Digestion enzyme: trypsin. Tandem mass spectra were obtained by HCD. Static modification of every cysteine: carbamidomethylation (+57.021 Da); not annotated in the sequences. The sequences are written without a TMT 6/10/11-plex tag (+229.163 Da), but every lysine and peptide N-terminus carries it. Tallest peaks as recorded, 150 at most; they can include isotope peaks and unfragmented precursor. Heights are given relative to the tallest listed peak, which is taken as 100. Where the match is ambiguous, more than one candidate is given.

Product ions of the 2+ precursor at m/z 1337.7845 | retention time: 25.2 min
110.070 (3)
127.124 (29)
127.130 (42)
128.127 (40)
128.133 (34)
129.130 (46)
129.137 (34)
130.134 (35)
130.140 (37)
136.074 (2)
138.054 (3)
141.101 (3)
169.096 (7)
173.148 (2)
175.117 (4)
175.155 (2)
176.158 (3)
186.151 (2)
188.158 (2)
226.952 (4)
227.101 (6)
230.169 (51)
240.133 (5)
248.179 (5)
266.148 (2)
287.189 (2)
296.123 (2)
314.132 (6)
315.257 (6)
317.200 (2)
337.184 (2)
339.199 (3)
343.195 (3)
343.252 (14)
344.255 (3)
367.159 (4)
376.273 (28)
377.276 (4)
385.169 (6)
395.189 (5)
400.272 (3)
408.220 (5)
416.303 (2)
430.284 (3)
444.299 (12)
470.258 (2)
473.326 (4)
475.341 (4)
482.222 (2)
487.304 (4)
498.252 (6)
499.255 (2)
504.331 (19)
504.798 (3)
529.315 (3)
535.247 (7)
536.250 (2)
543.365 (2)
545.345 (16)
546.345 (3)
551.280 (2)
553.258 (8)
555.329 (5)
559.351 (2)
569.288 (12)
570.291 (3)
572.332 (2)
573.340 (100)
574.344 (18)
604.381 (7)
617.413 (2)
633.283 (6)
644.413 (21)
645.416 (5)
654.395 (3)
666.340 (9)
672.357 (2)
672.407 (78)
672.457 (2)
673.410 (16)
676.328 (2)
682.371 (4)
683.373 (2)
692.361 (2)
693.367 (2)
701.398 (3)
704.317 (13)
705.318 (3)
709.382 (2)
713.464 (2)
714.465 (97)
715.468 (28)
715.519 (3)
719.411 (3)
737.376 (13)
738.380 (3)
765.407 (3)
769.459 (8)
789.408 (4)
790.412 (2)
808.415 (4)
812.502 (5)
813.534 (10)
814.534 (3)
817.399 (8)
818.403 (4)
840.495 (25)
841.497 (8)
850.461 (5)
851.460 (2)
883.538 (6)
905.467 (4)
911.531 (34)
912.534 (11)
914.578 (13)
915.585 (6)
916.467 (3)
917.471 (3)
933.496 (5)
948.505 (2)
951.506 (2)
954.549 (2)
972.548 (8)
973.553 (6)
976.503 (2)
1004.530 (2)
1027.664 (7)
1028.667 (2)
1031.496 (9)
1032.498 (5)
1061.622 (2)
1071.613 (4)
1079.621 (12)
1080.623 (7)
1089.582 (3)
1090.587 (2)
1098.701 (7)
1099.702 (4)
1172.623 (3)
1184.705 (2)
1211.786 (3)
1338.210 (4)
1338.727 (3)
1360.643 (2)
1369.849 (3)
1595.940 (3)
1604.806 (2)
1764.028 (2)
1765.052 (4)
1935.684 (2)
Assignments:
376.273: y1
504.331: y2
617.413: y3
714.465: y4
813.534: y5
914.578: y6
1027.664: y7
1098.701: y8
1211.786: y9
1369.849: y11
1595.940: y13
1764.028: y15
343.252: b1
444.299: b2
573.340: b3
672.407: b4
769.459: b5
840.495: b6
911.531: b7
1079.621: b9
487.304: y2-NH3
555.329: b3-H2O
654.395: b4-H2O
315.257: a1
416.303: a2
545.345: a3
644.413: a4
812.502: a6
883.538: a7
141.101: internal-PA-CO
169.096: internal-PA
227.101: internal-PE
240.133: internal-PAA
266.148: internal-PAP
296.123: internal-PES-H2O
314.132: internal-PES
337.184: internal-PAAP
339.199: internal-PIQ
343.195: internal-SALA
385.169: internal-APES
395.189: internal-PAPE
408.220: internal-PAAPA
482.222: internal-PAPES
498.252: internal-PESAL
553.258: internal-PAPESA
569.288: internal-PESALA
230.169: whole tag
127.124: tag reporter
127.130: tag reporter
128.127: tag reporter
128.133: tag reporter
129.130: tag reporter
129.137: tag reporter
130.134: tag reporter
130.140: tag reporter
344.255: b1 isotope
377.276: y1 isotope
499.255: internal-PESAL isotope
546.345: a3 isotope
570.291: internal-PESALA isotope
574.344: b3 isotope
645.416: a4 isotope
673.410: b4 isotope
715.468: y4 isotope
814.534: y5 isotope
841.497: b6 isotope
912.534: b7 isotope
915.585: y6 isotope
1028.667: y7 isotope
1080.623: b9 isotope
1099.702: y8 isotope
Proposed sequence: LTEVPAAPAPESALAITVPIQK [high, 99%]
Calculated mass: 2673.5722 Da; Error: -6.7 ppm; Intensity explained: 80%; Cleavages seen: 18 of 21; Neutral mass: 2673.554 Da; Peptide ends: one end was not made by the enzyme; Stretches of unproven order: P8-A9, P10-E11, S12-A13